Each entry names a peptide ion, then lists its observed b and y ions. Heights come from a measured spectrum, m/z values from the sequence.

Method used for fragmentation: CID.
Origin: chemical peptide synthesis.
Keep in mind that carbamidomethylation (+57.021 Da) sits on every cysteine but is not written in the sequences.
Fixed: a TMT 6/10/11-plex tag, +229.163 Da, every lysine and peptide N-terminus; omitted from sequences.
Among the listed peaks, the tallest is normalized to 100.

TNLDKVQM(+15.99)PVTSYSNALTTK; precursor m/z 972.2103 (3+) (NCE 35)
<peaks>
mz 376.276, ab 40, ion y1
mz 477.323, ab 20, ion y2
mz 578.371, ab 60, ion y3
mz 629.382, ab 80, ion b7++
mz 673.372, ab 100, ion b4
mz 691.455, ab 40, ion y4
mz 702.900, ab 60, ion b8++
mz 755.919, ab 20, ion y12++
mz 800.960, ab 80, ion b10++
mz 829.437, ab 40, ion y13++
mz 851.484, ab 40, ion b11++
mz 876.535, ab 40, ion y6
mz 895.000, ab 40, ion b12++
mz 963.567, ab 60, ion y7
mz 1020.048, ab 20, ion b14++
mz 1112.588, ab 40, ion b16++
mz 1121.630, ab 80, ion y16++
mz 1126.631, ab 40, ion y8
mz 1129.698, ab 20, ion b6
mz 1169.130, ab 20, ion b17++
mz 1213.663, ab 40, ion y9
mz 1219.654, ab 40, ion b18++
mz 1257.757, ab 20, ion b7
mz 1314.710, ab 60, ion y10
mz 1510.831, ab 40, ion y12
</peaks>

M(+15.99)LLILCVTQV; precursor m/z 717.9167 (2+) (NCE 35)
<peaks>
mz 246.145, ab 4, ion y2
mz 347.193, ab 8, ion y3
mz 377.206, ab 44, ion b1
mz 446.261, ab 5, ion y4
mz 490.290, ab 100, ion b2
mz 603.374, ab 24, ion b3
mz 606.292, ab 22, ion y5
mz 829.542, ab 37, ion b5
mz 832.460, ab 4, ion y7
mz 989.573, ab 14, ion b6
mz 1058.628, ab 2, ion y9
mz 1088.641, ab 28, ion b7
mz 1189.689, ab 13, ion b8
</peaks>

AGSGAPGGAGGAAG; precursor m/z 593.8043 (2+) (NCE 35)
<peaks>
mz 332.156, ab 3, ion y5
mz 502.282, ab 3, ion b4
mz 517.237, ab 6, ion y8
mz 573.319, ab 100, ion b5
mz 614.289, ab 94, ion y9
mz 727.394, ab 3, ion b7
mz 784.415, ab 3, ion b8
mz 855.452, ab 15, ion b9
mz 912.474, ab 3, ion b10
mz 969.495, ab 3, ion b11
mz 1040.532, ab 3, ion b12
</peaks>

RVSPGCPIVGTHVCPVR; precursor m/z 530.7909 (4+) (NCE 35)
<peaks>
mz 175.119, ab 8, ion y1
mz 193.639, ab 1, ion b1++
mz 243.174, ab 1, ion b2++
mz 266.139, ab 1, ion y4++
mz 274.187, ab 1, ion y2
mz 286.690, ab 3, ion b3++
mz 315.673, ab 3, ion y5++
mz 363.727, ab 4, ion b5++
mz 371.240, ab 27, ion y3
mz 384.203, ab 18, ion y6++
mz 386.271, ab 1, ion b1
mz 412.229, ab 6, ion y11+++
mz 434.727, ab 6, ion y7++
mz 443.742, ab 24, ion b6++
mz 463.237, ab 8, ion y8++
mz 484.580, ab 2, ion y13+++
mz 485.340, ab 3, ion b2
mz 492.268, ab 49, ion b7++
mz 497.608, ab 48, ion b12+++
mz 512.771, ab 11, ion y9++
mz 516.931, ab 8, ion y14+++
mz 545.941, ab 2, ion y15+++
mz 548.810, ab 45, ion b8++
mz 569.313, ab 3, ion y10++
mz 572.372, ab 3, ion b3
mz 578.964, ab 2, ion y16+++
mz 583.974, ab 30, ion b14+++
mz 598.345, ab 17, ion b9++
mz 616.325, ab 4, ion b15+++
mz 617.840, ab 14, ion y11++
mz 626.855, ab 49, ion b10++
mz 630.339, ab 69, ion y5
mz 649.348, ab 15, ion b16+++
mz 669.424, ab 16, ion b4
mz 677.379, ab 100, ion b11++
mz 726.446, ab 2, ion b5
mz 745.909, ab 22, ion b12++
mz 767.398, ab 11, ion y6
mz 774.892, ab 4, ion y14++
mz 795.443, ab 6, ion b13++
mz 868.446, ab 2, ion y7
mz 875.458, ab 2, ion b14++
mz 886.477, ab 3, ion b6
mz 925.467, ab 8, ion y8
mz 1024.536, ab 4, ion y9
mz 1096.614, ab 1, ion b8
</peaks>

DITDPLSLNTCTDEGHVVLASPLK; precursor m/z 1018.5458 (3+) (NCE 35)
<peaks>
mz 345.197, ab 9, ion b1
mz 376.276, ab 20, ion y1
mz 429.287, ab 1, ion y6++
mz 458.281, ab 5, ion b2
mz 489.360, ab 7, ion y2
mz 559.329, ab 8, ion b3
mz 586.413, ab 38, ion y3
mz 596.884, ab 2, ion y9++
mz 625.395, ab 1, ion y10++
mz 673.445, ab 46, ion y4
mz 674.356, ab 78, ion b4
mz 689.916, ab 8, ion y11++
mz 744.482, ab 40, ion y5
mz 747.430, ab 5, ion y12++
mz 771.409, ab 3, ion b5
mz 797.954, ab 5, ion y13++
mz 857.566, ab 38, ion y6
mz 877.969, ab 4, ion y14++
mz 884.493, ab 9, ion b6
mz 928.493, ab 10, ion y15++
mz 956.634, ab 59, ion y7
mz 971.525, ab 7, ion b7
mz 985.514, ab 100, ion y16++
mz 999.967, ab 56, ion b16++
mz 1042.056, ab 4, ion y17++
mz 1049.502, ab 43, ion b17++
mz 1055.703, ab 20, ion y8
mz 1084.609, ab 9, ion b8
mz 1085.572, ab 9, ion y18++
mz 1099.036, ab 50, ion b18++
mz 1142.114, ab 4, ion y19++
mz 1155.578, ab 43, ion b19++
mz 1190.641, ab 86, ion y20++
mz 1191.096, ab 44, ion b20++
mz 1192.761, ab 12, ion y9
mz 1198.652, ab 5, ion b9
mz 1234.612, ab 23, ion b21++
mz 1248.154, ab 5, ion y21++
mz 1249.783, ab 6, ion y10
mz 1298.678, ab 11, ion y22++
mz 1299.699, ab 5, ion b10
mz 1339.681, ab 13, ion b23++
mz 1355.220, ab 4, ion y23++
mz 1378.826, ab 3, ion y11
mz 1459.730, ab 3, ion b11
mz 1493.853, ab 4, ion y12
mz 1560.778, ab 3, ion b12
mz 1675.805, ab 8, ion b13
mz 1754.931, ab 2, ion y14
mz 1804.847, ab 4, ion b14
mz 1861.869, ab 5, ion b15
</peaks>

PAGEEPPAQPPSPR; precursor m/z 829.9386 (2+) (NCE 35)
<peaks>
mz 272.172, ab 1, ion y2
mz 398.260, ab 8, ion b2
mz 455.282, ab 6, ion b3
mz 456.257, ab 2, ion y4
mz 553.309, ab 27, ion y5
mz 584.324, ab 27, ion b4
mz 681.368, ab 3, ion y6
mz 713.367, ab 72, ion b5
mz 752.405, ab 3, ion y7
mz 810.419, ab 5, ion b6
mz 849.458, ab 5, ion y8
mz 946.510, ab 100, ion y9
mz 978.509, ab 6, ion b8
mz 1075.553, ab 16, ion y10
mz 1106.568, ab 35, ion b9
mz 1204.596, ab 4, ion y11
mz 1261.617, ab 12, ion y12
mz 1332.654, ab 4, ion y13
mz 1387.706, ab 1, ion b12
mz 1484.758, ab 2, ion b13
</peaks>

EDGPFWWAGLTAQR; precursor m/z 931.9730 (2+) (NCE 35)
<peaks>
mz 303.178, ab 2, ion y2
mz 359.213, ab 12, ion b1
mz 374.215, ab 2, ion y3
mz 451.746, ab 2, ion y8++
mz 474.240, ab 100, ion b2
mz 475.262, ab 32, ion y4
mz 531.261, ab 15, ion b3
mz 588.346, ab 4, ion y5
mz 618.320, ab 4, ion y10++
mz 628.314, ab 6, ion b4
mz 645.368, ab 21, ion y6
mz 695.357, ab 3, ion y12++
mz 716.405, ab 15, ion y7
mz 752.870, ab 2, ion y13++
mz 775.382, ab 24, ion b5
mz 902.484, ab 36, ion y8
mz 961.462, ab 24, ion b6
mz 1088.564, ab 11, ion y9
mz 1147.541, ab 15, ion b7
mz 1218.578, ab 13, ion b8
mz 1235.632, ab 4, ion y10
mz 1275.600, ab 9, ion b9
mz 1332.685, ab 9, ion y11
mz 1388.684, ab 5, ion b10
mz 1389.706, ab 81, ion y12
mz 1489.731, ab 8, ion b11
mz 1504.733, ab 10, ion y13
mz 1560.768, ab 2, ion b12
mz 1688.827, ab 6, ion b13
</peaks>